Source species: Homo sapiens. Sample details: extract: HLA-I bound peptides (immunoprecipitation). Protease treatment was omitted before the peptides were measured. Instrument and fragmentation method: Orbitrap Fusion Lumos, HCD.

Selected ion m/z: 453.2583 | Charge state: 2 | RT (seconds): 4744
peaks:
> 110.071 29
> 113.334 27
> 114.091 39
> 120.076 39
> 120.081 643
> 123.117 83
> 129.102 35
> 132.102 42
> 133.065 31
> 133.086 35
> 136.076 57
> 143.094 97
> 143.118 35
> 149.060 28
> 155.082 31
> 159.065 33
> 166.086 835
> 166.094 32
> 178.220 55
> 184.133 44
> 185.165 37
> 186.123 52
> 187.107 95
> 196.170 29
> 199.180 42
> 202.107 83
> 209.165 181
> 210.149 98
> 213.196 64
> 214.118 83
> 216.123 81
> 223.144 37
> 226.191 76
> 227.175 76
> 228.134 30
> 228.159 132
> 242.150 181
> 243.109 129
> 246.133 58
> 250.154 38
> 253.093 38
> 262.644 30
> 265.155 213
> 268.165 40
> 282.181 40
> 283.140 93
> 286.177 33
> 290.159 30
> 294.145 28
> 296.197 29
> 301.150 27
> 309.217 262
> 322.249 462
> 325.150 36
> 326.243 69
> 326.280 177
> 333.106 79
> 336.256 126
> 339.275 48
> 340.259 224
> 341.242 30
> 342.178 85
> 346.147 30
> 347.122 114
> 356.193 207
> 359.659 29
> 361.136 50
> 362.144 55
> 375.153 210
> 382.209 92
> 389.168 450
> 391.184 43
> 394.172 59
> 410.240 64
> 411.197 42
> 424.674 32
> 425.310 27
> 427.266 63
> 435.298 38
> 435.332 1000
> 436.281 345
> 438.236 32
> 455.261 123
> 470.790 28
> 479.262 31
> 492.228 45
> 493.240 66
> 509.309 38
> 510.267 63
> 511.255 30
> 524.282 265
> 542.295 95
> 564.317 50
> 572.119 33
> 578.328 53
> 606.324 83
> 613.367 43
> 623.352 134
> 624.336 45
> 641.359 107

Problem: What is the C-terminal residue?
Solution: Phenylalanine, i.e. F.

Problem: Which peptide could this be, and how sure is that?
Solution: IQNVSVVF - 0.99

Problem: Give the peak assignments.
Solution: 120.081 = immonium F, 166.086 = y(1), 242.150 = b(2), 265.155 = y(2), 268.165 = int(VSV-H2O), 283.140 = int(NVS-H2O), 286.177 = int(VSV), 301.150 = int(NVS), 342.178 = int(QNV), 356.193 = b(3), 427.266 = a(4), 438.236 = b(4)-NH3, 455.261 = b(4), 524.282 = b(5)-H2O, 542.295 = b(5), 613.367 = a(6), 623.352 = b(6)-H2O, 624.336 = b(6)-NH3, 641.359 = b(6)

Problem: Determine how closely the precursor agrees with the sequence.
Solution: The calculated value is m/z 453.2582, and the resulting error is +0.3 ppm.

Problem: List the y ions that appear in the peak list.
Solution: y1 and y2.